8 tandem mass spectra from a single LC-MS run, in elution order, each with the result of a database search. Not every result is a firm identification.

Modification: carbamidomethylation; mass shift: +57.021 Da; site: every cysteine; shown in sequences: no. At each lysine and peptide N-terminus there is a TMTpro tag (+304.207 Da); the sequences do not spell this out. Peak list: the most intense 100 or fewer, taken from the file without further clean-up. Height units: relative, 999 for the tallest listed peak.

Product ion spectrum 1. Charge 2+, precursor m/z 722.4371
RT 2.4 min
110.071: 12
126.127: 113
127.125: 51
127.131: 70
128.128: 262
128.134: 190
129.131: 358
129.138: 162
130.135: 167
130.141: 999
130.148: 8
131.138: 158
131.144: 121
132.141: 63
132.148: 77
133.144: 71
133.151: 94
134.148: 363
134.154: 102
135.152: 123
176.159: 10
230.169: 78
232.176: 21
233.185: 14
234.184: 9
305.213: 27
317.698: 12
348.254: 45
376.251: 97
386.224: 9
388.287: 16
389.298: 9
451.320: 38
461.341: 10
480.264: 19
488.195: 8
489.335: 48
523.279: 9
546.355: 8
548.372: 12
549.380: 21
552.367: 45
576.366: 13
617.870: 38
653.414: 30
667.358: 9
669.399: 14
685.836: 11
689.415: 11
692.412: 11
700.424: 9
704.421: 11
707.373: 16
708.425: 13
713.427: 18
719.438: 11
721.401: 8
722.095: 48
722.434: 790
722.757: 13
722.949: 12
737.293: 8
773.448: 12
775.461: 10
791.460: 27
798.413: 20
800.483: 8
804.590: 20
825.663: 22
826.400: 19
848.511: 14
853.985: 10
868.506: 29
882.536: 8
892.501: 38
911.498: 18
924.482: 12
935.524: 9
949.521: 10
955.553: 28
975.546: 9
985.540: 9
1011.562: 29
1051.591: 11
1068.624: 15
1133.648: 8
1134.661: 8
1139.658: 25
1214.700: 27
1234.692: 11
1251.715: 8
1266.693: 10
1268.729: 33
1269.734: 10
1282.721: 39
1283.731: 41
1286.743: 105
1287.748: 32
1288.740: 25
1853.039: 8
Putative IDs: no confident match

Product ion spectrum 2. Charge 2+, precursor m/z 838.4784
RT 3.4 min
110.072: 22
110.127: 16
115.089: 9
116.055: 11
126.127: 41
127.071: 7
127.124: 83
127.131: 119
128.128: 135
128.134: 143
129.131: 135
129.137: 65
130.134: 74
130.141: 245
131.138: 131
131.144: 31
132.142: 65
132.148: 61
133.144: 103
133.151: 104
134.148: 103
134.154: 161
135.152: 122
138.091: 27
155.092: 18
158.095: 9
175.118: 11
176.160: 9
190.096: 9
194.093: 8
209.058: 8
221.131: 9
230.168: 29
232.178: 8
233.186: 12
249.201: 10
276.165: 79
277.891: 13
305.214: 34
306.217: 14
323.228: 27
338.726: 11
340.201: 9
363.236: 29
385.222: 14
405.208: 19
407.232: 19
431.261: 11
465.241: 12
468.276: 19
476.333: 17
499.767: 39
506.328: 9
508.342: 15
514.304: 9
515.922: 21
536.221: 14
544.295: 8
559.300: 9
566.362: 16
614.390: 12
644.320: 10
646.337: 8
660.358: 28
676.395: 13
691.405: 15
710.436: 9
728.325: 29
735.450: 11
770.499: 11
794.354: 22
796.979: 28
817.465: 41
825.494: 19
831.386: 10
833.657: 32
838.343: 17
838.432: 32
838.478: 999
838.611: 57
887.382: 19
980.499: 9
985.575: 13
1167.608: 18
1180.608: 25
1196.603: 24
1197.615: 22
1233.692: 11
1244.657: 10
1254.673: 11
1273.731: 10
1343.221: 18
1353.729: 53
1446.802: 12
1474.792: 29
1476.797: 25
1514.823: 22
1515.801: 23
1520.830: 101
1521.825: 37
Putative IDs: unknown

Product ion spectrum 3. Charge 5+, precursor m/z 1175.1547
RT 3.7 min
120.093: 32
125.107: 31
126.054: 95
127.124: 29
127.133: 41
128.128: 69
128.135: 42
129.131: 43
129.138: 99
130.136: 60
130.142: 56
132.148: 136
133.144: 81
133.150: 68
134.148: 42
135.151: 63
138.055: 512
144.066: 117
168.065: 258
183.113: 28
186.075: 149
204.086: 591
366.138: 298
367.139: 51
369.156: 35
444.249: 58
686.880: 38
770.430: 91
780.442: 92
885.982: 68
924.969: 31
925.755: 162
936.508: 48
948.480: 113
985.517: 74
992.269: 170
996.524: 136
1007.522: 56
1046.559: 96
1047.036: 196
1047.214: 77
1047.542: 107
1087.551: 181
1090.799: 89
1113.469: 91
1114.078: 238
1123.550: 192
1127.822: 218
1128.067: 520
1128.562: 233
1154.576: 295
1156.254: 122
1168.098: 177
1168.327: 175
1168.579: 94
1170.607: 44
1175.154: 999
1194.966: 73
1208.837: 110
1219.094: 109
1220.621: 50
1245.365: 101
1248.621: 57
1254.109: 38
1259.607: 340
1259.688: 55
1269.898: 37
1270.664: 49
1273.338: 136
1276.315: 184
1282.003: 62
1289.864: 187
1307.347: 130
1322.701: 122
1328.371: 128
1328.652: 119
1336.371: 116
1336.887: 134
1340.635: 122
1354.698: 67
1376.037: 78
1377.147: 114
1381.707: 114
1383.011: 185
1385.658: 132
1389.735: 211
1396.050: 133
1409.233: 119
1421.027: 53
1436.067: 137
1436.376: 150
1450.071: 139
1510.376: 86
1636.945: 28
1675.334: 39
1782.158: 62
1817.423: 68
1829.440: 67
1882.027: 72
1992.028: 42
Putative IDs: not identified

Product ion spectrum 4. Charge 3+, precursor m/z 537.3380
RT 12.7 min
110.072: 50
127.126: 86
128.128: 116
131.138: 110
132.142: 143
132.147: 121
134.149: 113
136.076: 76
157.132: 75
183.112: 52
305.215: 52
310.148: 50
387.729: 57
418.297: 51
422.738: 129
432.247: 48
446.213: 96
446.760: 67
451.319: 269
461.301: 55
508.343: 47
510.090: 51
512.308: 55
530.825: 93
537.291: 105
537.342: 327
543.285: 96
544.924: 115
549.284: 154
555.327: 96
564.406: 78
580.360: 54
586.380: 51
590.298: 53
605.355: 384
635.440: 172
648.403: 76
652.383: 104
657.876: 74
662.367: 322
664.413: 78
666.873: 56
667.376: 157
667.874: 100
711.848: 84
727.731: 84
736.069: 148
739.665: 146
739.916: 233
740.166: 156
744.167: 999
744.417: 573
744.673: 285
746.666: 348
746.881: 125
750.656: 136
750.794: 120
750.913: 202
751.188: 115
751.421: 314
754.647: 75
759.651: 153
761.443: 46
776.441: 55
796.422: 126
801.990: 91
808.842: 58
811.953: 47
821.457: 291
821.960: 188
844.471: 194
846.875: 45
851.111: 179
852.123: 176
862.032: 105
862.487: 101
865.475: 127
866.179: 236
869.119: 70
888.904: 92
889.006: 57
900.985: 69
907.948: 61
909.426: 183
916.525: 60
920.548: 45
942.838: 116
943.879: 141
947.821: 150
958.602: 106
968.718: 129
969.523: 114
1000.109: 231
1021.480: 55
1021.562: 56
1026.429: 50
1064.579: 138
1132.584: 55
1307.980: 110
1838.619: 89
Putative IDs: {"EDLLSLAIK": "85%"}
Molecular formula: C61[13C]14H130N12[15N]4O21
Calculated monoisotopic mass: 1608.9948 Da
Precursor error: -1.6 ppm
Bonds covered: 6 of 8
Order not fixed by the main ion series: E1-D2, L4-S5
Fragment assignments:
  127.126 reporter
  128.128 reporter
  131.138 reporter
  132.142 reporter
  132.147 reporter
  134.149 reporter
  305.215 whole tag
  451.319 y1
  537.342 p+++
  549.284 b2
  564.406 y2
  635.440 y3
  662.367 b3
  844.471 b5-H2O
  862.487 b5

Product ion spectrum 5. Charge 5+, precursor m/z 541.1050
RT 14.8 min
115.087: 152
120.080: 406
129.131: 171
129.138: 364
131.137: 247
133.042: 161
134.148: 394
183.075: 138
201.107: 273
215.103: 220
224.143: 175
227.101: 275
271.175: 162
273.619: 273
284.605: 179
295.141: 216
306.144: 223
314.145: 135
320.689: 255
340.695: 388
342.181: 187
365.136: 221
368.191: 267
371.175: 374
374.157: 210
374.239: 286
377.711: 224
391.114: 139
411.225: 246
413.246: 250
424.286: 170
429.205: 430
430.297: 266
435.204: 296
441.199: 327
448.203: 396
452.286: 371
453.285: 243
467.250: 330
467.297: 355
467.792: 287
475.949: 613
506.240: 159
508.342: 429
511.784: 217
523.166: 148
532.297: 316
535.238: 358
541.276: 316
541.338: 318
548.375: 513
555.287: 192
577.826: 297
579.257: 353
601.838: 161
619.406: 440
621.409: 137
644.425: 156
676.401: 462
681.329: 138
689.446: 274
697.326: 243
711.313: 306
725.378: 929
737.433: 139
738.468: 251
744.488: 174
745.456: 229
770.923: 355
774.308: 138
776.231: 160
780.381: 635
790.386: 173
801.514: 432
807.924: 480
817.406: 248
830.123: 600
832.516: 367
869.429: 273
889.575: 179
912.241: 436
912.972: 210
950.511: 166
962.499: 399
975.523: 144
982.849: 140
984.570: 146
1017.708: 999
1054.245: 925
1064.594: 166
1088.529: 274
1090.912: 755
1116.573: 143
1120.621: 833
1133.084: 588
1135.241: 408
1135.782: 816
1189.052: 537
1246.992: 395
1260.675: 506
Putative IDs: not identified

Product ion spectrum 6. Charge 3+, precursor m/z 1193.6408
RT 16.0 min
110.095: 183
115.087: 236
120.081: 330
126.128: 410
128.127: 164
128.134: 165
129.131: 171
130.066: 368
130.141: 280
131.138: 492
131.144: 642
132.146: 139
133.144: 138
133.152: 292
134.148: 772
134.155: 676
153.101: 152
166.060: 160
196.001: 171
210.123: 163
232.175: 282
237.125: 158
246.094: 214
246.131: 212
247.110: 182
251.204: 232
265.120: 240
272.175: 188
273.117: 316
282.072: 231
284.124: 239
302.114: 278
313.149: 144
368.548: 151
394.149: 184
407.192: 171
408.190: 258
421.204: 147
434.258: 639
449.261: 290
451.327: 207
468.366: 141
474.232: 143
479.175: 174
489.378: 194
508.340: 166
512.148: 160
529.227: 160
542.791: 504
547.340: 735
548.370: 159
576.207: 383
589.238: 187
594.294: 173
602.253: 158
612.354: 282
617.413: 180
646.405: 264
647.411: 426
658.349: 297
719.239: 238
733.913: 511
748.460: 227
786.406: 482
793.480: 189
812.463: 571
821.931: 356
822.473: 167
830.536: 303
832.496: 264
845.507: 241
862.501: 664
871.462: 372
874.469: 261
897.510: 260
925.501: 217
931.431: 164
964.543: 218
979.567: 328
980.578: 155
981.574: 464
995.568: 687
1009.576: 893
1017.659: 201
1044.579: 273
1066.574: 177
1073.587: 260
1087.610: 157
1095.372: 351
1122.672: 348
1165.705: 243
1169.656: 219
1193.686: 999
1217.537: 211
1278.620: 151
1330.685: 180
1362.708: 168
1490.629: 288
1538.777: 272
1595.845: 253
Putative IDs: {"ESHPGLFPPTFGAVAPFLADLDTTDGLGK": "85%"}
Molecular formula: C153[13C]14H254N34[15N]4O48
Calculated monoisotopic mass: 3577.8954 Da
Precursor error: +1.4 ppm
Bonds covered: 11 of 28
Order not fixed by the main ion series: S2-H3, P4-L6, F7-G12, A15-D20, L21-D22, D25-L27
Fragment assignments:
  120.081 F immonium
  126.128 reporter
  128.127 reporter
  128.134 reporter
  129.131 reporter
  130.141 reporter
  131.138 reporter
  131.144 reporter
  132.146 reporter
  133.144 reporter
  133.152 reporter
  134.148 reporter
  134.155 reporter
  434.258 b1
  451.327 y1
  508.340 y2
  612.354 y9++
  658.349 b3
  786.406 b12++
  793.480 y5
  821.931 b13++
  871.462 b14++
  897.510 a6
  925.501 b6
  995.568 y7

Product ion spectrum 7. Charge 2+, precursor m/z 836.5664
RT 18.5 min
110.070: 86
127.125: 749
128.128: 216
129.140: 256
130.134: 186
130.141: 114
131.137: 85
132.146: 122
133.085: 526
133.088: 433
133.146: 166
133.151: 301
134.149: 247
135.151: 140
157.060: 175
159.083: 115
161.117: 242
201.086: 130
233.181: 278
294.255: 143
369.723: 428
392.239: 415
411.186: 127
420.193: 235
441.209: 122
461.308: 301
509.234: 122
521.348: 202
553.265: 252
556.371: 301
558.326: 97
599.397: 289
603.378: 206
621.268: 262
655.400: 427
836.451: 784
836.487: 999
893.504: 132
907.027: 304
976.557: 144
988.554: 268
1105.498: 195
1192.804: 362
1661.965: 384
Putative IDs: not identified

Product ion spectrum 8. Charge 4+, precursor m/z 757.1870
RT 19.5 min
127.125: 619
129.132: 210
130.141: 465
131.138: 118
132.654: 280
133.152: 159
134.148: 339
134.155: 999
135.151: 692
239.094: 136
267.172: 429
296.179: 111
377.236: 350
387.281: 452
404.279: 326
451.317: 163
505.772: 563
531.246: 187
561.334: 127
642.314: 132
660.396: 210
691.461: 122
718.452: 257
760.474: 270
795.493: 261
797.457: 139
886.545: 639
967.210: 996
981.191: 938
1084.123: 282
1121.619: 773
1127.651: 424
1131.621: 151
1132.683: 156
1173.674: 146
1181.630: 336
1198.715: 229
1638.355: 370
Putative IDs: no confident match

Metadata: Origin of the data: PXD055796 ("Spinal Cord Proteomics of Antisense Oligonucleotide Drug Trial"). Taxonomy: Homo sapiens. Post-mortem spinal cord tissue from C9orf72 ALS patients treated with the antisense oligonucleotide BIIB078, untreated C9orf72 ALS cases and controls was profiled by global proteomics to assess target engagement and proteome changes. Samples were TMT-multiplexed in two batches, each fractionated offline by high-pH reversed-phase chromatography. Sample conditions: run type: fraction series; material: spinal cord tissue; extract: high-pH reversed-phase peptide fraction; fraction: 06. The proteins underwent trypsin digestion. The peptide ions were fragmented by HCD; the mass spectrometer was Orbitrap Astral.